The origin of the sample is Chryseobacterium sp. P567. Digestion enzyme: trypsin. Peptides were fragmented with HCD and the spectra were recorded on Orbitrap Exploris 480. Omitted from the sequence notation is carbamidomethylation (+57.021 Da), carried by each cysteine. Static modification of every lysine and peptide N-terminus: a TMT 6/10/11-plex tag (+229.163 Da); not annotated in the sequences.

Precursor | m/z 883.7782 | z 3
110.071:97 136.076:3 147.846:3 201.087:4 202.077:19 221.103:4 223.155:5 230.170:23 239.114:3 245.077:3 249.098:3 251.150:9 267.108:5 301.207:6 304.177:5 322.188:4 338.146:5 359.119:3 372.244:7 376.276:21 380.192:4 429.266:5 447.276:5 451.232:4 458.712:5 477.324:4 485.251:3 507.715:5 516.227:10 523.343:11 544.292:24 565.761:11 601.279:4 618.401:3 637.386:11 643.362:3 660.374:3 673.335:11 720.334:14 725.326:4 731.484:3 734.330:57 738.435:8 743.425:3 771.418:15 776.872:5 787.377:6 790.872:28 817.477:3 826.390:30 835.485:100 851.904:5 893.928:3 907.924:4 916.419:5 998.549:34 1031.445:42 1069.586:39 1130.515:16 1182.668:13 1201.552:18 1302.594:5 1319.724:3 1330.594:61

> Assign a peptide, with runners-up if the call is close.
AAGN[Deamidated]ENEDVAEHLAYPTNFK (prob. 0.99)

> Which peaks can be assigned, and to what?
376.276 is y1 | 523.343 is y2 | 637.386 is y3 | 738.435 is y4 | 835.485 is y5 | 998.549 is y6 | 1069.586 is y7 | 1182.668 is y8 | 1319.724 is y9 | 660.374 is y9++ | 301.207 is b1 | 372.244 is b2 | 429.266 is b3 | 544.292 is b4 | 673.335 is b5 | 787.377 is b6 | 916.419 is b7 | 1031.445 is b8 | 1130.515 is b9 | 1201.552 is b10 | 1330.594 is b11 | 734.330 is b12++ | 790.872 is b13++ | 826.390 is b14++ | 907.924 is b15++ | 817.477 is y5-H2O | 725.326 is b12-H2O++ | 1302.594 is a11 | 201.087 is int(AE) | 223.155 is int(HL-CO) | 239.114 is int(EH-CO) | 245.077 is int(N[Deamidated]E) | 249.098 is int(EH-H2O) | 251.150 is int(HL) | 267.108 is int(EH) | 322.188 is int(HLA) | 338.146 is int(AEH) | 359.119 is int(N[Deamidated]EN) | 380.192 is int(EHL) | 451.232 is int(AEHL) | 485.251 is int(HLAY) | 110.071 is immonium H | 136.076 is immonium Y | 230.170 is cleaved tag

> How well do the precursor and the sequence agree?
From the calculated m/z, 883.7781, an error of +0.1 ppm follows.

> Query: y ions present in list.
y1, y2, y3, y4, y5, y6, y7, y8 and y9.

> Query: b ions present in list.
b1, b2, b3, b4, b5, b6, b7, b8, b9, b10, b11, b12, b13, b14 and b15.

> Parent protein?
Peptidase S8 (EG352_20950, A0AAD0YZY5, Chryseobacterium indologenes), residues 394 to 413 (not unique: other genes encoding it, 5).